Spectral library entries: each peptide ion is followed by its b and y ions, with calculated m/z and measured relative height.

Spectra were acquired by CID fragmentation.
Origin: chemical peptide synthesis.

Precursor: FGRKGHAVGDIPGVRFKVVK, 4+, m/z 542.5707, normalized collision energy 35
158.453	1	y4^3
163.769	1	b4^3
173.128	1	y3^2
181.103	1	b3^2
205.097	1	b2
228.463	5	b6^3
237.176	1	y4^2
245.150	1	b4^2
246.181	4	y2
252.142	1	b7^3
285.165	1	b8^3
292.532	1	y7^3
304.172	2	b9^3
311.540	2	y8^3
342.190	35	b6^2
342.514	35	b10^3
345.250	3	y3
361.198	3	b3
377.709	56	b7^2
380.209	1	b11^3
381.585	2	y10^3
412.560	2	b12^3
427.243	62	b8^2
431.567	2	b13^3
438.295	4	y7^2
438.935	3	y12^3
455.754	11	b9^2
471.957	4	y13^3
473.345	4	y4
489.293	8	b4
495.636	15	y14^3
513.267	100	b10^2
515.332	54	y9^2
516.623	10	b15^3
546.315	2	b5
560.330	8	y16^3
565.646	5	b16^3
569.809	42	b11^2
571.874	50	y10^2
603.028	16	y17^3
608.344	18	b17^3
618.336	9	b12^2
620.413	12	y5
629.388	9	y11^2
641.367	45	b18^3
646.847	8	b13^2
655.062	4	y18^3
657.898	56	y12^2
674.069	64	y19^3
674.390	64	b19^3
683.374	21	b6
696.381	2	b14^2
707.432	59	y13^2
742.951	18	y14^2
754.411	5	b7
774.431	2	b15^2
776.514	2	y6
811.480	2	y15^2
839.991	2	y16^2
853.479	1	b8
875.583	1	y7
910.501	1	b9
912.013	8	b17^2
932.604	1	y8
961.547	3	b18^2
1010.600	1	y19^2
1025.528	5	b10
1029.657	5	y9
1138.612	3	b11
1142.741	1	y10

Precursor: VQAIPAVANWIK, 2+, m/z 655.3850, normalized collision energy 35
228.134	12	b2
260.197	1	y2
299.171	25	b3
401.235	1	y7^2
412.255	28	b4
446.276	1	y3
449.761	1	y8^2
506.303	1	y9^2
509.308	1	b5
541.821	1	y10^2
560.319	2	y4
580.345	1	b6
605.851	1	y11^2
631.356	3	y5
679.414	2	b7
730.425	1	y6
750.451	1	b8
801.462	1	y7
864.494	1	b9
898.515	100	y8
1011.599	6	y9
1050.573	1	b10
1082.636	17	y10
1163.657	1	b11

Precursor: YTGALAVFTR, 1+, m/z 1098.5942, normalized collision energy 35
322.140	7	b3
393.177	20	b4
423.235	42	y3
506.261	36	b5
522.303	46	y4
577.298	88	b6
593.341	43	y5
676.366	69	b7
706.425	100	y6
777.462	40	y7
823.435	34	b8
834.483	99	y8
924.483	14	b9
935.531	26	y9

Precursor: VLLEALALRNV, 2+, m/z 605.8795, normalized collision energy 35
213.160	4	b2
232.129	27	y2
326.244	2	b3
343.221	1	y6^2
388.230	42	y3
443.261	1	y8^2
455.286	9	b4
490.319	36	b9^2
499.803	7	y9^2
501.314	37	y4
526.324	12	b5
547.340	62	b10^2
556.345	1	y10^2
572.352	29	y5
639.408	22	b6
685.436	15	y6
710.445	32	b7
756.473	9	y7
823.529	30	b8
885.515	8	y8
979.630	100	b9
998.599	9	y9
1093.673	7	b10
1111.683	1	y10

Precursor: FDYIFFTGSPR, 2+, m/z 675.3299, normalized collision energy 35
263.103	5	b2
272.172	14	y2
359.204	24	y3
406.208	1	y7^2
416.225	27	y4
426.166	30	b3
517.273	29	y5
539.250	33	b4
544.282	10	y9^2
601.796	1	y10^2
664.341	40	y6
686.318	10	b5
811.410	100	y7
833.387	20	b6
924.494	17	y8
934.435	18	b7
991.456	19	b8
1078.488	18	b9
1087.557	12	y9
1175.541	1	b10
1202.584	1	y10